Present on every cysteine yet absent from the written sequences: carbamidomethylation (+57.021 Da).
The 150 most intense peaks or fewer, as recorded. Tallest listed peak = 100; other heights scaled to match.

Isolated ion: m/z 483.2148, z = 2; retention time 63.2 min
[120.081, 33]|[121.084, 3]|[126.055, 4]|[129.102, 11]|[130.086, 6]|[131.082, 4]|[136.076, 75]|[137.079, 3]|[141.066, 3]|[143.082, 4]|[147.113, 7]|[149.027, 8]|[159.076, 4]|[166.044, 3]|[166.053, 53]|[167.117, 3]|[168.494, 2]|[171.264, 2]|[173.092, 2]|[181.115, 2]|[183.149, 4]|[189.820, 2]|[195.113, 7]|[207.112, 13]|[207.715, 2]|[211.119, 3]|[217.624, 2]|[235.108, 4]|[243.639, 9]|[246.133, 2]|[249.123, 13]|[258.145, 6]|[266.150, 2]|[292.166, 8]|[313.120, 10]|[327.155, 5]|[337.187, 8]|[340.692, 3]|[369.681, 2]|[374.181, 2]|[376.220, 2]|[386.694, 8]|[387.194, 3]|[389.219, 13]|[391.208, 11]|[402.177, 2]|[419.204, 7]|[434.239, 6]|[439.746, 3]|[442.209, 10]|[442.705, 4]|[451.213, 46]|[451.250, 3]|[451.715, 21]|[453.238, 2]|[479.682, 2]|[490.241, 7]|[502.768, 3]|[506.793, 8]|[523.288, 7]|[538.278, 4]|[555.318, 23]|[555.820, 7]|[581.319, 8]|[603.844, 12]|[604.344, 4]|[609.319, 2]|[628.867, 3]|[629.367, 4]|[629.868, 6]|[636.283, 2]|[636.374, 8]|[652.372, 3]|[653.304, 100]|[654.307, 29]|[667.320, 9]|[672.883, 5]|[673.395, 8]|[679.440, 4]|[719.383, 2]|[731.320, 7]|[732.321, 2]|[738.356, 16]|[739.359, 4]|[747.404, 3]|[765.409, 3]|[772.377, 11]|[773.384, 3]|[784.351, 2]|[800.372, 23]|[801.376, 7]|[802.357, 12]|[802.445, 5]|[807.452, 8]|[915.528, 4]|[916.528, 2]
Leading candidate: YARFDFM[+15.9949] - firm
Chemical formula: C45H60N10O12S | Precursor error: +3.9 ppm | Share of listed intensity explained: 62% | Backbone bonds with an ion: 6 of 6 | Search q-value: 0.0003 | Observed mass: 964.415 Da | Residues whose order the peaks leave open: none
Peak identities:
- immonium F, 120.081
- immonium F iso1, 121.084
- immonium Y, 136.076
- immonium Y iso1, 137.079
- y(1)+, 166.053
- a(2)+, 207.112
- b(2)+, 235.108
- y(2)-CH4SO+, 249.123
- y(2)+, 313.120
- b(5)++, 327.155
- b(3)-NH3+, 374.181
- b(3)+, 391.208
- internal-RFD, 419.204
- precursor-CH4SO++, 451.213
- precursor-CH4SO++ iso1, 451.715
- internal-ARFD, 490.241
- b(4)+, 538.278
- b(5)-NH3+, 636.283
- b(5)+, 653.304
- b(5)+ iso1, 654.307
- y(5)-CH4SO+, 667.320
- y(5)+, 731.320
- y(5)+ iso1, 732.321
- y(6)-CH4SO+, 738.356
- y(6)-CH4SO+ iso1, 739.359
- a(6)+, 772.377
- a(6)+ iso1, 773.384
- y(6)-H2O+, 784.351
- b(6)+, 800.372
- b(6)+ iso1, 801.376
- y(6)+, 802.357

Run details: The peptides come from proteins digested with trypsin. Acquired on Orbitrap Exploris 480 with HCD.